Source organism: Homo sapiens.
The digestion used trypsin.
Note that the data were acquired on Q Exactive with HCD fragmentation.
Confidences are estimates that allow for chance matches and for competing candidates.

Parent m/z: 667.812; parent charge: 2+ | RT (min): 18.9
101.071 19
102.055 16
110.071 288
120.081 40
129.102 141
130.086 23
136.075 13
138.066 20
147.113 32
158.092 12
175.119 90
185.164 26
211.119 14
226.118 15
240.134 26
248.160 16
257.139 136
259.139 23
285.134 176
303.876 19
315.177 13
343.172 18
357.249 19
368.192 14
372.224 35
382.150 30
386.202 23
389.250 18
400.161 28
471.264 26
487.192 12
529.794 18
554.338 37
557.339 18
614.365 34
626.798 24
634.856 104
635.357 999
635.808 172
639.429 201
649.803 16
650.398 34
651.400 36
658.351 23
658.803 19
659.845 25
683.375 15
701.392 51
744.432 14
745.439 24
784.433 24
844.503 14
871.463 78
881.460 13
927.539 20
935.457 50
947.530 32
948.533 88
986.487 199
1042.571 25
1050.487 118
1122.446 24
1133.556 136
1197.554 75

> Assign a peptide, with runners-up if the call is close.
HFN[+0.9840]SM[+15.9949]SGPATLR, probability 0.99

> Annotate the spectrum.
175.119 -> y1, 389.250 -> y3, 557.339 -> y5, 614.365 -> y6, 701.392 -> y7, 935.457 -> y9, 1050.487 -> y10, 1197.554 -> y11, 285.134 -> b2, 400.161 -> b3, 487.192 -> b4, 158.092 -> y1-NH3, 372.224 -> y3-NH3, 784.433 -> y8-CH4SO, 871.463 -> y9-CH4SO, 986.487 -> y10-CH4SO, 1133.556 -> y11-CH4SO, 382.150 -> b3-H2O, 257.139 -> a2, 635.808 -> parent-CH4SO++, 658.803 -> parent-H2O++, 226.118 -> int(GPA), 110.071 -> immonium H, 120.081 -> immonium F

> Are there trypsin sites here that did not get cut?
It has none.

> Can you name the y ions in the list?
y1, y3, y5, y6, y7, y9, y10 and y11.

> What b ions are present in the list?
b2, b3 and b4.

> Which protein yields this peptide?
Acyl-coenzyme A thioesterase 9, mitochondrial (ACOT9, Q9Y305), residues 421 to 432.